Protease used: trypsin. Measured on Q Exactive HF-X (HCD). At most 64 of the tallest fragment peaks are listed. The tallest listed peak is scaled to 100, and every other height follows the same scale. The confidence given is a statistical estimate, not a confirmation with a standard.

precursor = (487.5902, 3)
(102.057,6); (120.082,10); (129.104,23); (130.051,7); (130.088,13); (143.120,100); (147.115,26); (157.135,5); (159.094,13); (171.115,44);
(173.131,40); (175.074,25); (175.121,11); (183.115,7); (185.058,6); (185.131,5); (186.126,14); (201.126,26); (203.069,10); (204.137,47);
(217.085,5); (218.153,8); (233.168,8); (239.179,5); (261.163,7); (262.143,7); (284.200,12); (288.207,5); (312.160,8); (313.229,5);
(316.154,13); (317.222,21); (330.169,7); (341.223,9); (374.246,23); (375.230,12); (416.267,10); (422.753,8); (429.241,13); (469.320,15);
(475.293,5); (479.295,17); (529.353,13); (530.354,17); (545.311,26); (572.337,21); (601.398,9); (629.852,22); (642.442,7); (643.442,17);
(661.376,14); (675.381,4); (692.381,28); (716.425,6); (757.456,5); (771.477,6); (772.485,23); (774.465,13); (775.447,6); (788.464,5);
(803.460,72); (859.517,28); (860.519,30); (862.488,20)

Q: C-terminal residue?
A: Lysine [K].

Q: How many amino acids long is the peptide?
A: It contains 12 residues.

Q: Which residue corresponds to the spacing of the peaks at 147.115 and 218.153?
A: The spacing of 71.038 matches alanine (A), whose residue mass is 71.037.

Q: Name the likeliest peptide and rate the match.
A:
  DSDWILRDEIAK | near certain, 99%

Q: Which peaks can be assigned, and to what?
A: 102.057 is immonium E, 129.104 is y1-H2O, 130.088 is y1-NH3, 147.115 is y1, 159.094 is immonium W, 175.074 is a2, 185.058 is b2-H2O, 201.126 is y2-NH3, 203.069 is b2, 218.153 is y2, 313.229 is y3-H2O, 422.753 is y7++, 479.295 is y8++, 572.337 is y9++, 629.852 is y10++

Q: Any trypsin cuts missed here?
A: Uncut after R7; total 1.

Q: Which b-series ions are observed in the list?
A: b2.

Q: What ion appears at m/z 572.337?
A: You are looking at y9++ at m/z 572.337, which corresponds to the last 9 residues (WILRDEIAK), charge 2+.

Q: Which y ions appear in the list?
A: y1, y2, y7, y8, y9 and y10.